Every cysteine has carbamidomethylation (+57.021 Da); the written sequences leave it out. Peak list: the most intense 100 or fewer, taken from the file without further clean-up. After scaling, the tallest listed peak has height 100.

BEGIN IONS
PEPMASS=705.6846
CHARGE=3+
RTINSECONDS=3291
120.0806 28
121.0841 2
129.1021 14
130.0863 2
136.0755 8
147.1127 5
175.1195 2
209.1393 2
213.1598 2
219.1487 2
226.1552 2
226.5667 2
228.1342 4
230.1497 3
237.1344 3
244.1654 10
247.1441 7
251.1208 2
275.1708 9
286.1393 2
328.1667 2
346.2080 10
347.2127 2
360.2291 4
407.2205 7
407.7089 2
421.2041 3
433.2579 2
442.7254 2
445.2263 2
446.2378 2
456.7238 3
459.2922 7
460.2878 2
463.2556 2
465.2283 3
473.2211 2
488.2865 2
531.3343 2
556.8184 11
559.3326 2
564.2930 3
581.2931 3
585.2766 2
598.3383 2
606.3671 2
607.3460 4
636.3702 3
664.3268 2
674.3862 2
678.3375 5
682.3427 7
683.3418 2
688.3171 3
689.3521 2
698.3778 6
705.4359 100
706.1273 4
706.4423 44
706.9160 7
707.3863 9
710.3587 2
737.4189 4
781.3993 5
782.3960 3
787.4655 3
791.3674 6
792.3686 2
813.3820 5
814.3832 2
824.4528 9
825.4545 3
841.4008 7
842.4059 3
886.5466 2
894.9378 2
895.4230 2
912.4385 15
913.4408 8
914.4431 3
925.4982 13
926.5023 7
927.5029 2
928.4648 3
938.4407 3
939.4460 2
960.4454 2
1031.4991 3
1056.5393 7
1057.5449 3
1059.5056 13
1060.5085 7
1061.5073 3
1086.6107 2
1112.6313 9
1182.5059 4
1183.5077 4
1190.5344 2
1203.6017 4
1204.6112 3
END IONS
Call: MPVHVNYAFMTSTTKYPK [99%]
PTMs: none
Chemical formula: C97H147N23O26S2
Mass error: -0.4 ppm
Source protein: ABC-type sugar transport system, periplasmic component (Ferpe_0452, H9UAP9)
Residues whose order the peaks leave open: M1-V3, T14-Y16
Matched peaks: [(147.1127, "y1"), (244.1654, "y2"), (636.3702, "y5"), (737.4189, "y6"), (824.4528, "y7"), (925.4982, "y8"), (463.2556, "y8(2+)"), (1056.5393, "y9"), (1203.6017, "y10"), (328.1667, "b3"), (465.2283, "b4"), (564.2930, "b5"), (678.3375, "b6"), (841.4008, "b7"), (421.2041, "b7(2+)"), (912.4385, "b8"), (456.7238, "b8(2+)"), (1059.5056, "b9"), (129.1021, "y1-H2O"), (130.0863, "y1-NH3"), (226.1552, "y2-H2O"), (710.3587, "y12-H2O(2+)"), (209.1393, "VH-CO internal"), (230.1497, "TK internal"), (237.1344, "VH internal"), (433.2579, "PVHV internal"), (120.0806, "imm F"), (136.0755, "imm Y"), (121.0841, "imm F M+1"), (825.4545, "y7 M+1"), (842.4059, "b7 M+1"), (913.4408, "b8 M+1"), (914.4431, "b8 M+2"), (926.5023, "y8 M+1"), (927.5029, "y8 M+2"), (1057.5449, "y9 M+1"), (1060.5085, "b9 M+1"), (1061.5073, "b9 M+2"), (1204.6112, "y10 M+1")]

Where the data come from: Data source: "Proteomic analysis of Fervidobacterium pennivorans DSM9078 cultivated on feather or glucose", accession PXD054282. Species of origin: Fervidobacterium pennivorans DSM 9078. Sample conditions: strain: DSM 9078; genome: CP003260. Peptides were produced with trypsin as the protease. Source instrument: Orbitrap Exploris 480.